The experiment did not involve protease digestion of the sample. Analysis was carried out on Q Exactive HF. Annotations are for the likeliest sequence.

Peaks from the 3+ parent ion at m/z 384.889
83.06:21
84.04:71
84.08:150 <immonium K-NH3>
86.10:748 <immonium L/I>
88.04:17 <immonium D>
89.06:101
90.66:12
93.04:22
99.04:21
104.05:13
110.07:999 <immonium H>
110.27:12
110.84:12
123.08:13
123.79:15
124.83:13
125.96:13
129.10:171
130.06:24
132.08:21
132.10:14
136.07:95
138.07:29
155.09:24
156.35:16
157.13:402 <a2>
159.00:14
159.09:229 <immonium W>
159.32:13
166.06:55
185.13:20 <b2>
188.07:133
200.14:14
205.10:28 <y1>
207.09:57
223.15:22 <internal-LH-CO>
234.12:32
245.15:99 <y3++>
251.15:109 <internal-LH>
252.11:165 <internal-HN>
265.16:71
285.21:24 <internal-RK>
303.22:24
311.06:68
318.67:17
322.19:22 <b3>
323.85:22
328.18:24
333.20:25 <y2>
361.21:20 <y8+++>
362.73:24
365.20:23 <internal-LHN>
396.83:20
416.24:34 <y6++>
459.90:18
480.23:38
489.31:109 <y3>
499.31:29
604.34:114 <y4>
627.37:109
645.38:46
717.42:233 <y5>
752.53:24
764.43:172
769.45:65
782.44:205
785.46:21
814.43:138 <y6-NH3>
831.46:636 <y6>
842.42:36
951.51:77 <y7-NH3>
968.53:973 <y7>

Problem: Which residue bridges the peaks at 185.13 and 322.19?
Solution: The two peaks differ by 137.06; this matches histidine (H), residue mass 137.06.

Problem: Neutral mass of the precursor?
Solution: 1151.645 Da = 3 × (m/z − 1.00728).

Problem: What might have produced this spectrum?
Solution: ALHNLDRKW, confident